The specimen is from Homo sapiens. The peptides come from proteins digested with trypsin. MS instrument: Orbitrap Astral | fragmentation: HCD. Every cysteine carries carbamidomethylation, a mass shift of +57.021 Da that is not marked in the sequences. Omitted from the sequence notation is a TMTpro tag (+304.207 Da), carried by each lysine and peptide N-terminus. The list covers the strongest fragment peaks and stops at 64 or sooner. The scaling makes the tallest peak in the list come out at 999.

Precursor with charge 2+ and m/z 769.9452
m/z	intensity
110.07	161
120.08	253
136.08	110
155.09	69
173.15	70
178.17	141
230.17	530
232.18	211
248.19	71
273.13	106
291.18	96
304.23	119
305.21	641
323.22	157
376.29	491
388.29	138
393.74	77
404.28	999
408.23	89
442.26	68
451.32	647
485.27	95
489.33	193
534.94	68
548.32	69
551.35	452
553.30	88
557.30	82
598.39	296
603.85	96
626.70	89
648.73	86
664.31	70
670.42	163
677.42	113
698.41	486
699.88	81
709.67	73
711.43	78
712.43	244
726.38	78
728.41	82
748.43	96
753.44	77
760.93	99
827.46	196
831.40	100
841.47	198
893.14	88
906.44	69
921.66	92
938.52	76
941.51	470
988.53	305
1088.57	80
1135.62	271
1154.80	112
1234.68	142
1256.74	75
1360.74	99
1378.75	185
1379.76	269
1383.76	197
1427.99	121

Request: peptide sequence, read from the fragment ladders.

The precursor, m/z 769.9452 with charge state 2+, has neutral mass 1537.876 Da.

We read the y series from the C-terminus, starting from water plus a proton (19.018):
y1 451.32: +432.30 = K(+304.21)
y2 598.39: +147.07 = F
y3 712.43: +114.04 = N
y4 841.47: +129.04 = E
y5 988.53: +147.06 = F
y6 1135.62: +147.09 = F
End of the y ladder to MH+: 403.26 = V with the terminal +304.21

The b series goes from the N-terminus, and its starting value is a proton (1.007):
b1 404.28: +403.27 = V with the terminal +304.21
b2 551.35: +147.07 = F
b3 698.41: +147.06 = F
b4 827.46: +129.05 = E
b5 941.51: +114.05 = N
b6 1088.57: +147.06 = F
Beyond the last b ion, up to the whole peptide (MH+, less water): 432.30 = K(+304.21)

The spectrum matches VFFENFK, whose calculated mass is 1537.879 Da.

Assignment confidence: near certain
Fragment matches: 451.32 y1 | 598.39 y2 | 712.43 y3 | 841.47 y4 | 988.53 y5 | 1135.62 y6 | 404.28 b1 | 551.35 b2 | 698.41 b3 | 827.46 b4 | 941.51 b5 | 1088.57 b6 | 376.29 a1 | 670.42 a3 | 120.08 Imm-F | 305.21 tag ion